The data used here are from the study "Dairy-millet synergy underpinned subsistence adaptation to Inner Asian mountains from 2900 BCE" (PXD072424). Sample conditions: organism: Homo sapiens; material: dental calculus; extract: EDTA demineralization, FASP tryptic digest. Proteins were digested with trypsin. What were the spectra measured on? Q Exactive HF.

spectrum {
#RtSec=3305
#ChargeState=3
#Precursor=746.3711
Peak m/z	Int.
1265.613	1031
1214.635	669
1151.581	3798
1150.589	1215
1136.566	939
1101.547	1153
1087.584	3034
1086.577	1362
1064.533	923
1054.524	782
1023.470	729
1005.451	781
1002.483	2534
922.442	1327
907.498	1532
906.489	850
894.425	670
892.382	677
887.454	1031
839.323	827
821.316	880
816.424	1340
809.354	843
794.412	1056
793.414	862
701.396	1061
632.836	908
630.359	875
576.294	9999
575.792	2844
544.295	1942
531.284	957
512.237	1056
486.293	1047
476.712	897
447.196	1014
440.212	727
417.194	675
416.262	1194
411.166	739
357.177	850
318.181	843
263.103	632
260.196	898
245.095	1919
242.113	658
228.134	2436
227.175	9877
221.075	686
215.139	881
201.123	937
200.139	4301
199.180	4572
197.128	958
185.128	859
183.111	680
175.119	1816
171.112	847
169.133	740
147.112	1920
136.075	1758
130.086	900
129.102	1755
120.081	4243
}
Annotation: 447.196 (y3 +HQY), 809.354 (y6 +NTF), 922.442 (y7 +I), 1136.566 (y9 +TI), 1265.613 (y10 +E), 1101.547 (b9), 816.424 (y13-NH3++), 887.454 (b15-NH3++), 120.081 (Imm-F), 136.075 (Imm-Y)
Best match: MSQLERNIETIINTFHQY
Estimated confidence: 60%
Observed mass: 2236.091 Da